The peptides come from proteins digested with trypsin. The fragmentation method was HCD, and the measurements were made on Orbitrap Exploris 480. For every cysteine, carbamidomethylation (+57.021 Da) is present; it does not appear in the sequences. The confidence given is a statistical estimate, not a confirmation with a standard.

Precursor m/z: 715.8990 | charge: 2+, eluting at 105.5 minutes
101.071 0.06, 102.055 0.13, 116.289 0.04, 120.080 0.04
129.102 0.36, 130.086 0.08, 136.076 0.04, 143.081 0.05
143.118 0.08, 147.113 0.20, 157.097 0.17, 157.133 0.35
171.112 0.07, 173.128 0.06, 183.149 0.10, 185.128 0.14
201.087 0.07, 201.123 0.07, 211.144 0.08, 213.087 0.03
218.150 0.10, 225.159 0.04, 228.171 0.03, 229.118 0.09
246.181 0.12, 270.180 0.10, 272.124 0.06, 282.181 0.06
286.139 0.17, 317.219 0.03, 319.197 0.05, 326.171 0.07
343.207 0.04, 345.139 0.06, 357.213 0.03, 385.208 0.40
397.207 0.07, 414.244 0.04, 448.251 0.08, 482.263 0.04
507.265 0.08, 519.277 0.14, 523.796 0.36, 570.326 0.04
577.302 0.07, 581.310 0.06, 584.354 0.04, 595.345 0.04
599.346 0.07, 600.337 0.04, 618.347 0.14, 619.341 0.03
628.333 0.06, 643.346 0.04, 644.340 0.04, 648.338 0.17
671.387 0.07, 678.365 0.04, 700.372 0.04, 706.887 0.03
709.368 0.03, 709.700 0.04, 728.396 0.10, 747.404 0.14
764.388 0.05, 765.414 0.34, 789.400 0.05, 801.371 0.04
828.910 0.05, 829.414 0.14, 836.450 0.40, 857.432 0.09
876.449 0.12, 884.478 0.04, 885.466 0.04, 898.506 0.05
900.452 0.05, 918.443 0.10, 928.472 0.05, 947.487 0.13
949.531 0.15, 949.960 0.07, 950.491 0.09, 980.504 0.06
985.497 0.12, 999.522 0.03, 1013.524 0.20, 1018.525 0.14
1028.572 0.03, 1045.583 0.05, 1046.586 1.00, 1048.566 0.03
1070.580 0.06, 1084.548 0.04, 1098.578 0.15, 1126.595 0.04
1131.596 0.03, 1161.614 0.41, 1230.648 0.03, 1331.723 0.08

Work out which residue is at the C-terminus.
It is lysine (K).

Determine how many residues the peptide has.
Number of residues: 14.

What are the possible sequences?
1. VGIDPLAFVAETAK, probability 0.99

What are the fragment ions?
y_1: 147.113
y_2: 218.150
y_3: 319.197
y_5: 519.277
y_6: 618.347
y_7: 765.414
y_8: 836.450
y_9: 949.531
y_10: 1046.586
y_10++: 523.796
y_11: 1161.614
y_11++: 581.310
y_13: 1331.723
b_2: 157.097
b_3: 270.180
b_4: 385.208
b_5: 482.263
b_6: 595.345
y_1-NH3: 130.086
y_2-NH3: 201.123
y_6-H2O: 600.337
y_7-H2O: 747.404
y_10-H2O: 1028.572
a_2: 129.102
a_4: 357.213
p-H2O++: 706.887
internal GI-CO: 143.118
internal GI: 171.112
internal PL-CO: 183.149
internal AE: 201.087
internal PL: 211.144
internal DP: 213.087
internal ID: 229.118
internal PLA: 282.181
internal GID: 286.139
internal IDP: 326.171
internal DPLA: 397.207
imm E: 102.055
imm F: 120.080
Likely also present: AISEQVKQEIAAEVAEMVAK [z=3] - b_2 185.128, y_3 317.219, y_5 577.302, b_6 628.333, y_6 648.338, y_8 876.449, b_8 884.478, y_9 947.487, b_9 1013.524, y_10 1018.525